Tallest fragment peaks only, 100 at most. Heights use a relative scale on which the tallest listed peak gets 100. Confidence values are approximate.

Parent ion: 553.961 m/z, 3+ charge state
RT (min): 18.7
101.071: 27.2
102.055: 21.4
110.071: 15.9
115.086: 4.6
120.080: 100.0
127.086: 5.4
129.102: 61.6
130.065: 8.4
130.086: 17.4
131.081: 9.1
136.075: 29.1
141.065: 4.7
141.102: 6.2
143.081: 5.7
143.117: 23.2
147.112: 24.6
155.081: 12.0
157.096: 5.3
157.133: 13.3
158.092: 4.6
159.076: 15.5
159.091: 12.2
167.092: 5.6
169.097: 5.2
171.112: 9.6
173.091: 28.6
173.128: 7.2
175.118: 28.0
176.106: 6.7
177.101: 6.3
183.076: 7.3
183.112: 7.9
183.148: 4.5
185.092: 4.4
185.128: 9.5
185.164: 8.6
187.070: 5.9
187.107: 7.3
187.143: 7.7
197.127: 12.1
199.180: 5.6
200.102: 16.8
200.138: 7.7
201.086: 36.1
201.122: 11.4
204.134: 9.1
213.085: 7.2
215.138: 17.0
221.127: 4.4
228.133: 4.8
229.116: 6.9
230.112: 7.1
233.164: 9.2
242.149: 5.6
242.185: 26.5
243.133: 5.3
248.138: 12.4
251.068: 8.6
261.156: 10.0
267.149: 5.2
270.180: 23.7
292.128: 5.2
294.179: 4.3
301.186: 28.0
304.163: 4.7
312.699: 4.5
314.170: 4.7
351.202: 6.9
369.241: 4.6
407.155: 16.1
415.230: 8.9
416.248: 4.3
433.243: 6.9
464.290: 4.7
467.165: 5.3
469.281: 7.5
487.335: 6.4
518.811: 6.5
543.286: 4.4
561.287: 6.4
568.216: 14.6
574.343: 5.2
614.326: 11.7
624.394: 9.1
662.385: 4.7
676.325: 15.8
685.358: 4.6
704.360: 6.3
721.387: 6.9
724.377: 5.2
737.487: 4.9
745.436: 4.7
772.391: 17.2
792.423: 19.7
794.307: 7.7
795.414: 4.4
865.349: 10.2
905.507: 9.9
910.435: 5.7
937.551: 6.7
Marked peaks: y(1)+ +K (147.11) | y(2)+ +G (204.13) | y(3)+ +P (301.19) | y(4)+ +N (415.23) | y(5)+ +Q (543.29) | y(6)+ +A (614.33) | y(7)+ +A (685.36) | y(8)+ +S (772.39) | b(1)+ +[Carbamidomethyl]-V (157.10) | b(2)+ +L (270.18) | b(3)+ +Y (433.24) | b(5)+ +QD (676.33) | y(1)-NH3+ (130.09) | y(2)-NH3+ (187.11) | a(1)+ (129.10) | a(2)+ (242.19) | internal SAA (230.11) | internal YQD (407.16) | imm Q (101.07) | imm Y (136.08)
Candidate sequences:
#1 [Carbamidomethyl]-VLYQDLVSAAQNPGK, probability 0.90
PTMs: carbamidomethylation on the N-terminus
Share of listed intensity explained: 30%
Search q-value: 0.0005
Precursor neutral mass: 1658.861 Da

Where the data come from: The digestion used trypsin. These are HCD spectra acquired on Q Exactive HF.